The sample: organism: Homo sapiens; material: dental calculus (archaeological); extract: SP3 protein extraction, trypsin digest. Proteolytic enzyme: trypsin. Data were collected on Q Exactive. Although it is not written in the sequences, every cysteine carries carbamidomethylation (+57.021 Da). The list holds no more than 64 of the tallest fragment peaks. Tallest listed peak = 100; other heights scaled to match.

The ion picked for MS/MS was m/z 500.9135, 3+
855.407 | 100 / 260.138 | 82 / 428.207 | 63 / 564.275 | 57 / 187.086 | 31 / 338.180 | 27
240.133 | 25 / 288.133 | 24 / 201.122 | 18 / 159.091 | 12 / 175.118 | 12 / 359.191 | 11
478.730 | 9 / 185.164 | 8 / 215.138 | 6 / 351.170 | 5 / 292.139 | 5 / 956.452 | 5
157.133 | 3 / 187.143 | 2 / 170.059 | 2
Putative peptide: TWGSLTPGHPEYR
Posterior probability: 0.99
Elemental formula: C68H97N19O20
Calculated mass: 1499.7157 Da
Matched intensity: 86%
Measured neutral mass: 1499.719 Da
Order taken from the database: T1-W2, G3-L5, P7-G8, P10-E11
Identified fragments:
mz,ion
159.091,immonium W
175.118,y1
187.143,internal LT-CO
201.122,internal SL
215.138,internal LT
260.138,a2
288.133,b2
292.139,internal PGH
338.180,y2
351.170,y5 2+
359.191,internal GSLT
428.207,y7 2+
478.730,y8 2+
564.275,y4
855.407,y7
956.452,y8